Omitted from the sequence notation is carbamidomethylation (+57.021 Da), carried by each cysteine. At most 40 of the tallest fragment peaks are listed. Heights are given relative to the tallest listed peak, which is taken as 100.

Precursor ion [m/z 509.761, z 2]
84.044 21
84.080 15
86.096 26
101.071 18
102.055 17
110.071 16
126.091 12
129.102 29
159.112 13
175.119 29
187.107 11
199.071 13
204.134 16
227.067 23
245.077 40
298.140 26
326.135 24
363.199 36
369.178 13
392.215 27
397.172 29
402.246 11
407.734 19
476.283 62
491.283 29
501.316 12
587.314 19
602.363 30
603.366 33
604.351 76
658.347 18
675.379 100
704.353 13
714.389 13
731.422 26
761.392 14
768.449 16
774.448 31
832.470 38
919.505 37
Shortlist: {"EDVAQLSTR": 0.99}
Modified residues: none
Theoretical neutral mass: 1017.5091 Da
Intensity explained: 47%
Bond coverage: 5 of 8
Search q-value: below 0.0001
Protein's organism: Toxoplasma gondii
Residues whose order the peaks leave open: E1-D2, A4-Q5, S7-T8
Peak assignments:
84.044 21 imm E-H2O
84.080 15 unknown
86.096 26 imm L/I
101.071 18 imm Q
102.055 17 a1
110.071 16 unknown
126.091 12 unknown
129.102 29 unknown
159.112 13 unknown
175.119 29 y1
187.107 11 unknown
199.071 13 unknown
204.134 16 unknown
227.067 23 b2-H2O
245.077 40 b2
298.140 26 unknown
326.135 24 b3-H2O
363.199 36 y3
369.178 13 unknown
392.215 27 unknown
397.172 29 b4-H2O
402.246 11 unknown
407.734 19 unknown
476.283 62 y4
491.283 29 unknown
501.316 12 unknown
587.314 19 y5-NH3
602.363 30 unknown
603.366 33 unknown
604.351 76 unknown
658.347 18 y6-NH3
675.379 100 y6
704.353 13 unknown
714.389 13 unknown
731.422 26 unknown
761.392 14 unknown
768.449 16 unknown
774.448 31 y7
832.470 38 unknown
919.505 37 unknown

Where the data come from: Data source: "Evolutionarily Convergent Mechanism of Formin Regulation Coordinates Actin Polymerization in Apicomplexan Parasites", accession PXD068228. Species: Toxoplasma gondii ME49. Recorded for this sample: strain: ME49; extract: in-gel tryptic digest. The peptides come from proteins digested with trypsin. The measurements were made on Orbitrap Eclipse.